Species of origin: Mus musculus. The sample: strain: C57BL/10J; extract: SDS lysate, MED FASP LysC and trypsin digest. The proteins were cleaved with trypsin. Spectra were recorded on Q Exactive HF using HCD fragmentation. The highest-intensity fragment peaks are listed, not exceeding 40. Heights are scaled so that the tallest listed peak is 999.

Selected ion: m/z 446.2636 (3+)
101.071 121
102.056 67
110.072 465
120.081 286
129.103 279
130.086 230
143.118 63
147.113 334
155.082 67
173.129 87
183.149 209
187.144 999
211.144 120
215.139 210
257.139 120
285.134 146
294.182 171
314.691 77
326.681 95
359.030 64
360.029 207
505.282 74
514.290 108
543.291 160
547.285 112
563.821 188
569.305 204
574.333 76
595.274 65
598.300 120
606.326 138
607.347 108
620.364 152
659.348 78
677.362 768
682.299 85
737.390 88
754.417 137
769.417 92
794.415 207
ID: PLVTHRFPLEK
Reliability: 0.85
Other contenders: anything else 0.15
PTMs: none | Chemical formula: C63H101N17O15 | Precursor error: +2.0 ppm | Matched intensity: 34% | Source protein: Sorbitol dehydrogenase (Sord, Q64442) | Position in protein: 320-330 | Organism: Mus musculus | Observed mass: 1335.769 Da
Interpreted peaks:
101.071 121 <unknown>
102.056 67 <immonium E>
110.072 465 <immonium H>
120.081 286 <immonium F>
129.103 279 <y1-H2O>
130.086 230 <y1-NH3>
143.118 63 <unknown>
147.113 334 <y1>
155.082 67 <unknown>
173.129 87 <unknown>
183.149 209 <a2>
187.144 999 <unknown>
211.144 120 <b2>
215.139 210 <unknown>
257.139 120 <unknown>
285.134 146 <unknown>
294.182 171 <unknown>
314.691 77 <unknown>
326.681 95 <unknown>
359.030 64 <unknown>
360.029 207 <unknown>
505.282 74 <y8-H2O^2>
514.290 108 <y8^2>
543.291 160 <unknown>
547.285 112 <unknown>
563.821 188 <y9^2>
569.305 204 <unknown>
574.333 76 <unknown>
595.274 65 <unknown>
598.300 120 <unknown>
606.326 138 <unknown>
607.347 108 <unknown>
620.364 152 <y10^2>
659.348 78 <unknown>
677.362 768 <unknown>
682.299 85 <unknown>
737.390 88 <unknown>
754.417 137 <unknown>
769.417 92 <unknown>
794.415 207 <unknown>